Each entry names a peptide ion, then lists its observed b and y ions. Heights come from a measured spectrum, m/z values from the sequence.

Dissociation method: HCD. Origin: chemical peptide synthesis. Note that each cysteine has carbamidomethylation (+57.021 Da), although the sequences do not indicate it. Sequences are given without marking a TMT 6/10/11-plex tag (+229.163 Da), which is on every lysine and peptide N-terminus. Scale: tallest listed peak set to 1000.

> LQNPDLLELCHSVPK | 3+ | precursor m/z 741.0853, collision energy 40
    343.254|100 b1
    376.276|200 y1
    398.748|20 y5²⁺
    471.313|150 b2
    473.328|1000 y2
    572.397|90 y3
    585.356|290 b3
    659.429|140 y4
    682.409|20 b4
    796.488|50 y5
    797.435|480 b5
    910.520|260 b6
    956.518|20 y6
    1023.604|100 b7
    1152.646|140 b8
    1265.730|40 b9
    1425.761|20 b10

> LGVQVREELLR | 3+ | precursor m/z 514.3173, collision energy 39
    175.119|1000 y1
    288.203|120 y2
    343.254|180 b1
    400.276|630 b2
    401.287|390 y3
    408.240|20 y6²⁺
    441.790|100 b6²⁺
    457.775|40 y7²⁺
    499.344|630 b3
    506.311|100 b7²⁺
    521.804|20 y8²⁺
    530.330|220 y4
    570.832|890 b8²⁺
    571.338|660 y9²⁺
    599.849|150 y10²⁺
    627.403|540 b4
    659.372|330 y5
    683.916|150 b10²⁺
    726.471|90 b5
    1042.600|40 y8
    1140.657|50 b8
    1141.669|20 y9

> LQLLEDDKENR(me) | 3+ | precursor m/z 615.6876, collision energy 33
    189.135|330 y1
    303.178|410 y2
    343.254|330 b1
    395.243|1000 y4²⁺
    452.756|1000 y5²⁺
    471.313|210 b2
    510.270|300 y6²⁺
    584.397|270 b3
    631.333|150 y8²⁺
    687.875|200 y9²⁺
    697.481|100 b4
    707.421|100 b8²⁺
    751.904|280 y10²⁺
    771.943|660 b9²⁺
    826.524|80 b5
    828.964|380 b10²⁺
    941.551|360 b6
    1056.578|280 b7

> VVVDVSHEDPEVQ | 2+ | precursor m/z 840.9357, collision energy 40
    147.076|300 y1
    246.145|270 y2
    329.239|620 b1
    428.307|480 b2
    472.240|80 y4
    483.285|130 b7²⁺
    527.375|210 b3
    547.806|140 b8²⁺
    605.319|400 b9²⁺
    642.402|1000 b4
    653.846|30 b10²⁺
    718.367|20 b11²⁺
    741.471|300 b5
    828.503|460 b6
    965.562|20 b7
    1094.604|20 b8
    1209.631|30 b9

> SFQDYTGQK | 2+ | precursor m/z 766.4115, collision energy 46
    317.202|840 b1
    376.276|370 y1
    464.271|350 b2
    504.334|90 y2
    561.356|240 y3
    592.329|220 b3
    662.403|140 y4
    707.356|1000 b4
    825.467|80 y5
    870.419|80 b5
    940.494|30 y6
    971.467|40 b6
    1028.489|30 b7

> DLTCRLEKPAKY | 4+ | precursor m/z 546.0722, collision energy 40
    182.081|70 y1
    345.197|1000 b1
    354.218|190 y4²⁺
    438.234|420 b5²⁺
    458.281|530 b2
    488.310|120 y8³⁺
    492.287|180 b8³⁺
    494.776|50 b6²⁺
    532.847|690 y5²⁺
    539.339|350 y2
    541.653|70 y9³⁺
    548.317|70 b10³⁺
    559.329|800 b3
    575.336|90 y10³⁺
    597.368|570 y6²⁺
    610.376|230 y3
    613.031|790 y11³⁺
    653.910|570 y7²⁺
    707.429|970 y4
    719.360|110 b4
    737.926|30 b8²⁺
    821.971|40 b10²⁺
    1117.587|60 b7

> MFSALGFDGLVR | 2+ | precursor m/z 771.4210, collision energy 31
    175.119|450 y1
    361.211|280 b1
    444.293|1000 y4
    508.279|150 b2
    559.320|30 y5
    595.311|120 b3
    666.348|180 b4
    779.432|160 b5
    836.454|90 b6
    876.494|50 y8
    947.531|60 y9
    983.522|40 b7
    1034.563|90 y10
    1098.549|290 b8
    1155.571|50 b9
    1181.631|120 y11
    1268.655|60 b10
    1367.723|40 b11

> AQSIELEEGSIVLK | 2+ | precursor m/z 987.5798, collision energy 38
    301.207|560 b1
    376.276|1000 y1
    429.266|580 b2
    489.360|760 y2
    516.298|680 b3
    588.428|470 y3
    629.382|430 b4
    701.512|120 y4
    758.425|850 b5
    788.544|110 y5
    845.566|280 y6
    871.509|360 b6
    974.608|180 y7
    1000.551|340 b7
    1103.651|140 y8
    1129.594|190 b8
    1186.615|110 b9
    1216.735|120 y9
    1273.647|240 b10
    1345.778|100 y10
    1386.731|80 b11
    1458.862|40 y11
    1485.800|80 b12
    1545.894|40 y12
    1598.884|30 b13
    1673.952|10 y13

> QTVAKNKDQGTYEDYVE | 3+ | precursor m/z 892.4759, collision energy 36
    148.060|308 y1
    247.129|385 y2
    358.229|308 b1
    459.276|154 b2
    493.824|77 b5²⁺
    558.345|231 b3
    629.382|77 b4
    729.474|154 b7²⁺
    786.987|923 b8²⁺
    851.017|154 b9²⁺
    879.527|77 b10²⁺
    930.051|77 b11²⁺
    1011.583|77 b12²⁺
    1076.104|77 b13²⁺
    1133.618|1000 b14²⁺
    1215.149|231 b15²⁺

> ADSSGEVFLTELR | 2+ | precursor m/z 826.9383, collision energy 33
    175.119|560 y1
    288.203|1000 y2
    301.207|300 b1
    416.234|870 b2
    417.246|120 y3
    503.266|120 b3
    518.293|80 y4
    590.298|100 b4
    619.325|40 y11²⁺
    631.377|60 y5
    647.320|70 b5
    776.362|460 b6
    778.446|100 y6
    875.431|500 b7
    877.514|170 y7
    1006.557|20 y8
    1022.499|300 b8
    1063.578|80 y9
    1135.583|140 b9
    1150.610|80 y10
    1236.631|60 b10
    1237.642|430 y11
    1352.669|150 y12
    1365.674|170 b11
    1478.758|80 b12